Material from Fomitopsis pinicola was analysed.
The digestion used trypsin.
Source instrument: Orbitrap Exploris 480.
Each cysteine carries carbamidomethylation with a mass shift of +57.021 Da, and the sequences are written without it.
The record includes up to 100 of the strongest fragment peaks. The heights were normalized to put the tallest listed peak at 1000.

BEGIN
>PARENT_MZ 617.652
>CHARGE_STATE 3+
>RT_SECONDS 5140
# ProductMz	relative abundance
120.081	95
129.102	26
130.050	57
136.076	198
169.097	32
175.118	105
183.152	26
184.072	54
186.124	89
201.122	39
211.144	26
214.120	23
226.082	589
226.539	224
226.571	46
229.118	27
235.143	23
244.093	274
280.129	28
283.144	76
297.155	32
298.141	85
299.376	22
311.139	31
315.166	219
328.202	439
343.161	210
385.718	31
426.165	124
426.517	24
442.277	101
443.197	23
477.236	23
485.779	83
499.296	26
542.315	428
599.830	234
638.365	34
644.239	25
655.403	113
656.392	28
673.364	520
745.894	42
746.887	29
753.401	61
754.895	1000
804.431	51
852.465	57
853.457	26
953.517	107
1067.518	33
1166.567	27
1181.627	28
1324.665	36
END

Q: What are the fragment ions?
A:
175.12  y1 +R
442.28  y4 +PLG
655.40  y6 +GR
328.20  y6 2+
385.72  y7 2+ +D
485.78  y9 2+ +TV
542.32  y10 2+ +I
599.83  y11 2+ +D
673.36  y12 2+ +F
754.90  y13 2+ +Y
804.43  y14 2+ +V
130.05  b1 +[Acetyl]-S
244.09  b2 +N
343.16  b3 +V
753.40  y7-NH3
852.47  y8-NH3
953.52  y9-NH3
1181.63  y11-NH3
745.89  y13-H2O 2+
226.08  b2-H2O
315.17  a3
186.12  NV-CO internal
201.12  TV internal
211.14  PL internal
214.12  NV internal
229.12  DI internal
283.14  YF-CO internal
311.14  YF internal
426.17  YFD internal
477.24  FDIT internal
120.08  F immonium
136.08  Y immonium

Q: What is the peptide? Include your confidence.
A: [Acetyl]-SNVYFDITVDGRPLGR
Match probability: 99%

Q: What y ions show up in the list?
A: y1, y4, y6, y7, y9, y10, y11, y12, y13 and y14.

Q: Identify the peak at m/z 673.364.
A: Peak at m/z 673.364, assigned y12 2+: the last 12 residues (FDITVDGRPLGR), charge 2+.

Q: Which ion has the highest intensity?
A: m/z 754.895 is labelled y13 2+, which refers to the last 13 residues (YFDITVDGRPLGR), charge 2+.

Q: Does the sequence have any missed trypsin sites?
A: No, none.